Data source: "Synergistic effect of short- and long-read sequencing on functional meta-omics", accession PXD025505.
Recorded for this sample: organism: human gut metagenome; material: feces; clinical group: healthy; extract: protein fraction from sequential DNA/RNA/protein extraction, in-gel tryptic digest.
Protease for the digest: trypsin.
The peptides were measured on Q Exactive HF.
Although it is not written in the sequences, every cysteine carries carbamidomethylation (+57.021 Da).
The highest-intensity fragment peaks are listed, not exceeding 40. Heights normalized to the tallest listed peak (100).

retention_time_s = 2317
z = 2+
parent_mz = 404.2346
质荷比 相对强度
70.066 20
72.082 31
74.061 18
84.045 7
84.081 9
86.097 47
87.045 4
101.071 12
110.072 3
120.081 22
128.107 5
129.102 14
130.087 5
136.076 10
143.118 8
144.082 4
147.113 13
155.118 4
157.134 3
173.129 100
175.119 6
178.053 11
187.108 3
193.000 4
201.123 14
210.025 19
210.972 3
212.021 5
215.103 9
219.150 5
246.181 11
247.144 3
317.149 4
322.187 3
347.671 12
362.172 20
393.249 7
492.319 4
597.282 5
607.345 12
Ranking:
1. TVDVFVK [strong, 85%]
2. SIVDFVK [very weak, 15%]
The evidence is split between these peptides.
Molecular formula: C38H62N8O11
Calculated mass: 806.4538 Da
Error: +1.0 ppm
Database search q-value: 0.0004
Observed mass: 806.455 Da
Order not fixed by the main ion series: T1-V2
Peak labels under the best match: 72.08 imm(V); 74.06 a1+; 84.08 imm(K-NH3); 120.08 imm(F); 129.10 y1-H2O+; 130.09 y1-NH3+; 147.11 y1+; 173.13 a2+; 187.11 int(VD-CO); 201.12 b2+; 215.10 int(VD); 219.15 int(VF-CO); 246.18 y2+; 247.14 int(VF); 362.17 int(DVF); 393.25 y3+; 492.32 y4+; 607.35 y5+